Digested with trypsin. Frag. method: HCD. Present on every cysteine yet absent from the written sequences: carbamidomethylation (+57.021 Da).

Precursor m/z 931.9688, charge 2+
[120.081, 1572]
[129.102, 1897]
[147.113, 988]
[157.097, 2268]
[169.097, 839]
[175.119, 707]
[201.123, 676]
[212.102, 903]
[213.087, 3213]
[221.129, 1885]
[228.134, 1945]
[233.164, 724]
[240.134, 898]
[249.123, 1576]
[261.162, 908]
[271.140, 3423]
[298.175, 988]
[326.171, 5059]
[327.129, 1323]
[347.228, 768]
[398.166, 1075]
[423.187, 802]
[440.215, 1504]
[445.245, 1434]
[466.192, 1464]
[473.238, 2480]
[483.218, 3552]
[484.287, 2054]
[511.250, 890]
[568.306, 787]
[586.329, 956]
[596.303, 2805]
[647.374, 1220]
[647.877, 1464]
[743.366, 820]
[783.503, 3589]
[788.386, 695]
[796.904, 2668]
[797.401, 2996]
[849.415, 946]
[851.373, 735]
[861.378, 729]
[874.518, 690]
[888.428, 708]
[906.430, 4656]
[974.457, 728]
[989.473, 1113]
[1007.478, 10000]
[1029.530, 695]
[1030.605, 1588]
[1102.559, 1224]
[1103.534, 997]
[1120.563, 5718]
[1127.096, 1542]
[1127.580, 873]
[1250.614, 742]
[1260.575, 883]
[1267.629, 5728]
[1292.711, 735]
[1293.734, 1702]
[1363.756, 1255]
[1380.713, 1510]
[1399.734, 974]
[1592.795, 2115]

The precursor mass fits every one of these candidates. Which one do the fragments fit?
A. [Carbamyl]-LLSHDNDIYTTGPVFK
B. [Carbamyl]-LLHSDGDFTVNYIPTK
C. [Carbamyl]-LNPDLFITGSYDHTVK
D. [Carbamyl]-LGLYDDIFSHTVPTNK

C

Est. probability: 0.99
Ions assigned: y9 at 1007.478 | y11 at 1267.629 | y10 at 1120.563 | PDL internal at 326.171 | y8 at 906.430 | b4 at 483.218 | b2 at 271.140 | PD internal at 213.087 | y14^2 iso1 at 797.401 | b5 at 596.303 | y14^2 at 796.904 | PDLF internal at 473.238 | b1 at 157.097 | y14 at 1592.795 | y4 at 484.287 | a1 at 129.102 | immonium F at 120.081 | y12 at 1380.713 | NPDL internal at 440.215 | b4-NH3 at 466.192 | NPD internal at 327.129 | y10-H2O at 1102.559 | y9-H2O at 989.473 | y10-NH3 at 1103.534 | y1 at 147.113 | y7 at 849.415 | LF internal at 261.162 | NP internal at 212.102 | b6 at 743.366 | a5 at 568.306 | y3 at 347.228 | y11-NH3 at 1250.614 | LF-CO internal at 233.164 | y8-H2O at 888.428 | y14-NH3^2 at 788.386 | TV internal at 201.123